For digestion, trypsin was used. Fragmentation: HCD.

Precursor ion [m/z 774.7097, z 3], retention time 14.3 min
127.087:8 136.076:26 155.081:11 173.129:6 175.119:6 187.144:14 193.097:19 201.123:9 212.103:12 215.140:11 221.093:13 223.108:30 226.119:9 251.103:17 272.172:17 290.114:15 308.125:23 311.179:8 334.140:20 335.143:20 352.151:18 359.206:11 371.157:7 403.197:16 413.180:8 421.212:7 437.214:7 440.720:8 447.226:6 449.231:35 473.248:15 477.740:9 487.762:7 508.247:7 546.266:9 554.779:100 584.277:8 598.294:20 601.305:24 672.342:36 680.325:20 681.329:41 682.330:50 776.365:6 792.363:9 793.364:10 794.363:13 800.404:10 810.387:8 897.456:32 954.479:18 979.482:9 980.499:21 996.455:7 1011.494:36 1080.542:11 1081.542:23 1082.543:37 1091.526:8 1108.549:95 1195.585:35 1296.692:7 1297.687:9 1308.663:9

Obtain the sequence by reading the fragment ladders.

With m/z 774.7097 and charge 3+, the precursor has a neutral mass of 2321.107 Da.

y series, read from the C-terminus, starting from water plus a proton (19.018):
y1 175.119: +156.101 = R
y2 272.172: +97.053 = P
y3 359.206: +87.034 = S
y4 473.248: +114.042 = N
y5 601.305: +128.057 = Q
y6 672.342: +71.037 = A
y7 800.404: +128.062 = Q
y8 897.456: +97.052 = P
y9 954.479: +57.023 = G
y10 1011.494: +57.015 = G
y11 1108.549: +97.055 = P
y12 1195.585: +87.036 = S
y13 1308.663: +113.078 = L/I
Intact peptide (MH+) less the final y ion: 1013.45 = unidentified residues

b series, read from the N-terminus, beginning at a proton (1.007):
b2 221.093: +220.086 = a gap, perhaps G + Y
b3 308.125: +87.032 = S
b4 421.212: +113.087 = L/I
b5 584.277: +163.065 = Y

From b 584.277, y 1308.663 and the neutral mass: 430.18 = unidentified residues

Putting the steps together: [220.086 Da]SLY[430.18 Da]LSPGGPQAQNSPR. This is not a full sequence. L stands for leucine or isoleucine, which have the same mass.

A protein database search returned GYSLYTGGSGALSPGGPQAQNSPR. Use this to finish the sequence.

220.086 Da is GY, whose residues add up to 220.085.
430.18 Da is TGGSGA, whose residues add up to 430.181.
Peptide mass: 2321.104 Da (calculated).

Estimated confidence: 99%
Annotated peaks:
127.087 → int. PG-CO
136.076 → imm(Y)
155.081 → int. PG
173.129 → int. SL-CO
175.119 → y1
193.097 → a2
201.123 → int. SL
212.103 → int. PGG
221.093 → b2
223.108 → int. YS-CO
226.119 → int. PQ
251.103 → int. YS
272.172 → y2
290.114 → b3-H2O
308.125 → b3
359.206 → y3
403.197 → b4-H2O
421.212 → b4
437.214 → int. PGGPQ
440.720 → y8-NH3(2+)
449.231 → y8(2+)
473.248 → y4
477.740 → y9(2+)
546.266 → y11-NH3(2+)
554.779 → y11(2+)
584.277 → b5
598.294 → y12(2+)
601.305 → y5
672.342 → y6
800.404 → y7
810.387 → y18-H2O(2+)
897.456 → y8
954.479 → y9
996.455 → b11-H2O
1011.494 → y10
1091.526 → y11-NH3
1108.549 → y11
1195.585 → y12
1308.663 → y13